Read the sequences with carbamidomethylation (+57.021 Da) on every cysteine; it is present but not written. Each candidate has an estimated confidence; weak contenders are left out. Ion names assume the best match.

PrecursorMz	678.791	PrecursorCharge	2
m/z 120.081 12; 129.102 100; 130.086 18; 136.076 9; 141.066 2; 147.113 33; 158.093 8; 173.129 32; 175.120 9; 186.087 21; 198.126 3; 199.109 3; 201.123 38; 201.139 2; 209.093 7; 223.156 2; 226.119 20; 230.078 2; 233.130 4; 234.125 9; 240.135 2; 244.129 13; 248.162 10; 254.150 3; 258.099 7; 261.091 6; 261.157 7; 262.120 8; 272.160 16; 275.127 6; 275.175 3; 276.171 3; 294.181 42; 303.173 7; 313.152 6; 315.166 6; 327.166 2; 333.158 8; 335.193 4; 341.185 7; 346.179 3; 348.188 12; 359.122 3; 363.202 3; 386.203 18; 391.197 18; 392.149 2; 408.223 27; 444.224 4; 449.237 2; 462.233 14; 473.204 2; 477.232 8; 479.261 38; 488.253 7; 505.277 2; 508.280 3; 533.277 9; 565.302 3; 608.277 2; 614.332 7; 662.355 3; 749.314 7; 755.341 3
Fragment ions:
129.10,y1-H2O
147.11,y1
226.12,b2-H2O
130.09,y1-NH3
244.13,b2
348.19,y3
120.08,imm. F
477.23,y4
261.16,y2
749.31,b6
755.34,y6
608.28,y5
473.20,b4
Candidate: KDNDEFMESNK
Estimated probability: 99%
PTMs: none; Formula: C55H85N15O23S; Intensity explained: 34%; Bond coverage: 8 of 10; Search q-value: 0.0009; Specificity: one end was not made by the enzyme; Order taken from the database: K1-D2, N3-D4

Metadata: Protein cleavage by trypsin. Measurements were performed with Q Exactive as the instrument.